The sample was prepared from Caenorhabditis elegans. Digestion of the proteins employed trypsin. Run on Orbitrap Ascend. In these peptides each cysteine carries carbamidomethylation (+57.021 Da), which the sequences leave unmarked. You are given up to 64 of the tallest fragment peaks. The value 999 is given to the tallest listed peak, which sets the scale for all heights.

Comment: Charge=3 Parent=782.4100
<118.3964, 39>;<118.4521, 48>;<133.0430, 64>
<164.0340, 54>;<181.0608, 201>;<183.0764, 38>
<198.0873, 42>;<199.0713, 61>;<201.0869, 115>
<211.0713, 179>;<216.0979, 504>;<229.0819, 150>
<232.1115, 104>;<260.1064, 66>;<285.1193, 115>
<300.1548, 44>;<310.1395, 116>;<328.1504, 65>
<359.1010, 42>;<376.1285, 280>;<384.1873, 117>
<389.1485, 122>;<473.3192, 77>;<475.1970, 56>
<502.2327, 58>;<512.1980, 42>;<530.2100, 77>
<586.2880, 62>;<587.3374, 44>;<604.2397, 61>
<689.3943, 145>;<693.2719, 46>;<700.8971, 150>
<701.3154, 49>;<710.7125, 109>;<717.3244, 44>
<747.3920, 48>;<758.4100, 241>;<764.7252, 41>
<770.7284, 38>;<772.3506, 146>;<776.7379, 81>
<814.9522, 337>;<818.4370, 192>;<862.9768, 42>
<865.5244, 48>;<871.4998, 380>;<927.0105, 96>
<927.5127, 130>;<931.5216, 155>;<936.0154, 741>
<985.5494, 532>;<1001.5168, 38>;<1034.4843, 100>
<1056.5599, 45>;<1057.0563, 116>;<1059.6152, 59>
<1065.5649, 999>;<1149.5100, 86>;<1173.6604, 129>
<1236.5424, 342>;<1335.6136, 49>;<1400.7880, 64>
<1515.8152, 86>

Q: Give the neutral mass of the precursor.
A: It is 2344.208 Da, since (m/z − 1.00728) × 3 gives that value.

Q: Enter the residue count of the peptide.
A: Length: 20 residues.

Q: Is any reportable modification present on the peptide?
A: None to report.

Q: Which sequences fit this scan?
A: SQCVELIDNINKIESEGLRK
Est. probability: 99%

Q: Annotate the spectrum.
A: 1065.56 [y18^2+], 936.02 [y16^2+], 985.55 [y17^2+], 216.10 [b2], 871.50 [y15^2+], 814.95 [y14^2+], 376.13 [b3], 758.41 [y13^2+], 818.44 [y7], 931.52 [y8], 700.90 [y12^2+], 689.39 [y6], 927.51 [y16-H2O^2+ isotope], 1173.66 [y10], 389.15 [internal CVE], 1057.06 [y18-NH3^2+], 710.71 [y18^3+], 232.11 [internal CV-CO], 927.01 [y16-H2O^2+], 1515.82 [y13], 776.74 [precursor-NH3^3+], 473.32 [y4], 260.11 [internal CV], 133.04 [C(cam) immonium], 1400.79 [y12], 199.07 [b2-NH3], 604.24 [b5], 1059.62 [y9], 502.23 [internal CVEL], 475.20 [b4], 1056.56 [y18-H2O^2+], 587.34 [y10^2+], 717.32 [b6], 300.15 [internal EGL], 359.10 [b3-NH3], 198.09 [b2-H2O], 862.98 [y15-NH3^2+]